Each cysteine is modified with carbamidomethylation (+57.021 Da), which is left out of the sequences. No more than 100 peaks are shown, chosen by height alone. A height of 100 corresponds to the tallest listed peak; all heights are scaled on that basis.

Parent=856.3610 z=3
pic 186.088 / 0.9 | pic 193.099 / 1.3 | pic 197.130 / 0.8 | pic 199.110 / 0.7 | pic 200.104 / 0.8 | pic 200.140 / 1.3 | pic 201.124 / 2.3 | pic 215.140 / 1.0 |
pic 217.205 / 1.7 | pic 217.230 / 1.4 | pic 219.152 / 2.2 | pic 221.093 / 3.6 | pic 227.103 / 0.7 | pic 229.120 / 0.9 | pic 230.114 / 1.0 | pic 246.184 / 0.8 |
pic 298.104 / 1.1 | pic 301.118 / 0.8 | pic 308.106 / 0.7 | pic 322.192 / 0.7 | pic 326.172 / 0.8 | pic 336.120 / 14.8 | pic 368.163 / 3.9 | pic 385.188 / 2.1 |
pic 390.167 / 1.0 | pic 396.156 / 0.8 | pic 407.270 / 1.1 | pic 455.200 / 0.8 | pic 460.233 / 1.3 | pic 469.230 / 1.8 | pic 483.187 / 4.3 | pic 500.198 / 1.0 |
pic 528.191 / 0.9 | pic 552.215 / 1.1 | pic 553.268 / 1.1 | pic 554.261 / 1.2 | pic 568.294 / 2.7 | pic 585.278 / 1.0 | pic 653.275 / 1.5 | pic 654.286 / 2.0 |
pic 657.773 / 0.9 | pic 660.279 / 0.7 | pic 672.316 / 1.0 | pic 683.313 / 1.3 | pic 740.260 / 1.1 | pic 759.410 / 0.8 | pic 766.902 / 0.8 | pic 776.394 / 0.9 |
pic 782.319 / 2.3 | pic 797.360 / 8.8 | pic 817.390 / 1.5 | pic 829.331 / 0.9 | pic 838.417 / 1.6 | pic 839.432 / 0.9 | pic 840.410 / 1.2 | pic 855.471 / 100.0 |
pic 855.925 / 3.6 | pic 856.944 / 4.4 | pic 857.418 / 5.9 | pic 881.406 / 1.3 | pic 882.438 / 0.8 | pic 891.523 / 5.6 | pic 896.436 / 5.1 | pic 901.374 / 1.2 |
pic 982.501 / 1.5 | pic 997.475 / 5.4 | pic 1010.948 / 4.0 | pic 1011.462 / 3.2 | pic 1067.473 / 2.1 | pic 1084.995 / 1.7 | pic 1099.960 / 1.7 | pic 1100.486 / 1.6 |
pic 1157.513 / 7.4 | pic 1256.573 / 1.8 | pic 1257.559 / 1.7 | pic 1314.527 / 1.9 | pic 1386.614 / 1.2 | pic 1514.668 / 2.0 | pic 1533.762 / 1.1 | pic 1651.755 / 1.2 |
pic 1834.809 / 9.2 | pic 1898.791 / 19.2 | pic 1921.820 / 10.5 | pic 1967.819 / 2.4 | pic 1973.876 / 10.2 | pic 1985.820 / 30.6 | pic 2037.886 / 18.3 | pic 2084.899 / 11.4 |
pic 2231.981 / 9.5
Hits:
1. DGYFVSPCVLDNCRDDM[Oxidation]TCVK (90%)
PTMs: oxidation on M17 | Elemental formula: C105H163N29O38S4 | Calculated monoisotopic mass: 2566.0597 Da | Mass error: +0.6 ppm | Bond coverage: 8 of 20 | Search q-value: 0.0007 | Observed mass: 2566.061 Da | Order not shown by the fragments: D1-Y3, C8-D11, N12-D16, M17-C19, V20-K21
Peak identities: 246.184 y2, 654.286 y5, 1314.527 y10, 657.773 y10++, 901.374 y14++, 1898.791 y15, 1985.820 y16, 2084.899 y17, 2231.981 y18, 336.120 b3, 483.187 b4, 1921.820 y16-CH4SO, 1967.819 y16-H2O, 368.163 internal-GYF

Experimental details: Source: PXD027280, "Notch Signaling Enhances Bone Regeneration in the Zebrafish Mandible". The material is from Danio rerio. Sample details: material: regenerating mandible tissue. Proteins were digested with trypsin. Instrument of acquisition: Q Exactive HF. Processing: isotope clusters collapsed and converted to charge 1; other peaks left as measured.